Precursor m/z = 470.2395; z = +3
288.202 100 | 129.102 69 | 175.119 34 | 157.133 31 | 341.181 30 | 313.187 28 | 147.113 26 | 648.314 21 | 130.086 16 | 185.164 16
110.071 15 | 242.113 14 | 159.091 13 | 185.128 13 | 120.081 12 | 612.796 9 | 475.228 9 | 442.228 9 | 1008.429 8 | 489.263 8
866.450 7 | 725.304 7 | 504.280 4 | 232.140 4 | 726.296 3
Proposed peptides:
- IADDQSFKTDLR | 0.90
Elemental formula: C60H97N17O22
Error: -1.9 ppm
Precursor neutral mass: 1407.697 Da
Residues the ladder does not order: D3-K8, T9-D10
Peak labels:
288.202 100 <y2> | 129.102 69 <?> | 175.119 34 <y1> | 157.133 31 <a2> | 341.181 30 <?> | 313.187 28 <?> | 147.113 26 <?> | 648.314 21 <y11^2+> | 130.086 16 <?> | 185.164 16 <?>
110.071 15 <?> | 242.113 14 <?> | 159.091 13 <?> | 185.128 13 <b2> | 120.081 12 <imm. F> | 612.796 9 <y10^2+> | 475.228 9 <?> | 442.228 9 <?> | 1008.429 8 <?> | 489.263 8 <?>
866.450 7 <?> | 725.304 7 <?> | 504.280 4 <y4> | 232.140 4 <?> | 726.296 3 <?>

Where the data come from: The origin of the sample is Pseudomonas putida KT2440. Sample details: strain: PaW85 (KT2440 isogenic); material: whole cells; genotype: truA deletion; medium: M9 glucose + casamino acids; time: mid-log phase. The proteins had been digested by trypsin. Mass spectrometer: LTQ Orbitrap XL.